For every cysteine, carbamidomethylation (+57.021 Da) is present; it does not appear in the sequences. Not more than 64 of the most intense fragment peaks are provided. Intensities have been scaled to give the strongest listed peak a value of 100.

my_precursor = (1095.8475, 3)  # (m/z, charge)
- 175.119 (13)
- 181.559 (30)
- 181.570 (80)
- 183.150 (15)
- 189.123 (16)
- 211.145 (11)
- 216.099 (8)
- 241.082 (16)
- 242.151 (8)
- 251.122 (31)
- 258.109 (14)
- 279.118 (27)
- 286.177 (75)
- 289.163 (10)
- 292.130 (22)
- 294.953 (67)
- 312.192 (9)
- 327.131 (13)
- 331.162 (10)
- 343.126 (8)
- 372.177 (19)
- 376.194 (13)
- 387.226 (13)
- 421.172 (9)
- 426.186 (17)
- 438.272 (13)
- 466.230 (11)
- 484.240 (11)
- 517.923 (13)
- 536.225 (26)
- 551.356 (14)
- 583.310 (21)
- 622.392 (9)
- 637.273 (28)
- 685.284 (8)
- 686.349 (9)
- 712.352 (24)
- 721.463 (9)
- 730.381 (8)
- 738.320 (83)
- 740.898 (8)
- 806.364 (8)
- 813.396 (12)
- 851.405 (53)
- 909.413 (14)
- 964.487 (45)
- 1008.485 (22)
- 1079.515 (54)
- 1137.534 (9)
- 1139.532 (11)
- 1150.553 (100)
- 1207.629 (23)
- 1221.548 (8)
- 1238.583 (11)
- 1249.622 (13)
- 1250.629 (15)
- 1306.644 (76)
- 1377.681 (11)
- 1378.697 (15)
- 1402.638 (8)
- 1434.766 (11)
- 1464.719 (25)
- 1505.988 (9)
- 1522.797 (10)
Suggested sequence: MFFPESK[+42.0106]VETYYQESAGVADLITTCSGGR
Estimated confidence: firm
Elemental formula: C144H217N35O49S2 | Mass error: +6.1 ppm | Matched intensity: 58% | Cleavages seen: 20 of 28 | Neutral mass: 3284.521 Da | Order not fixed by the main ion series: M1-F2, P4-K7, Y11-E14
Fragment matches:
y1: 175.119
internal SAG: 216.099
a2: 251.122
internal QE: 258.109
b2: 279.118
y3: 289.163
internal YQ: 292.130
y4: 376.194
internal YQE: 421.172
b3: 426.186
internal PESK[+42.0106]: 484.240
y5: 536.225
internal PESK[+42.0106]V: 583.310
y6: 637.273
internal PESK[+42.0106]VE: 712.352
y7: 738.320
y8: 851.405
b7: 909.413
y9: 964.487
b8: 1008.485
y10: 1079.515
b9: 1137.534
y21++: 1139.532
y11: 1150.553
b10-NH3: 1221.548
b10: 1238.583
y12: 1249.622
y12 M+1: 1250.629
y13: 1306.644
y14: 1377.681
y15: 1464.719

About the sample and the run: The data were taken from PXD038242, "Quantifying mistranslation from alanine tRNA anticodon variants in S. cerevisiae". The sample material stems from Saccharomyces cerevisiae. Enzyme used for proteolysis: trypsin. Acquisition: HCD on Orbitrap Eclipse.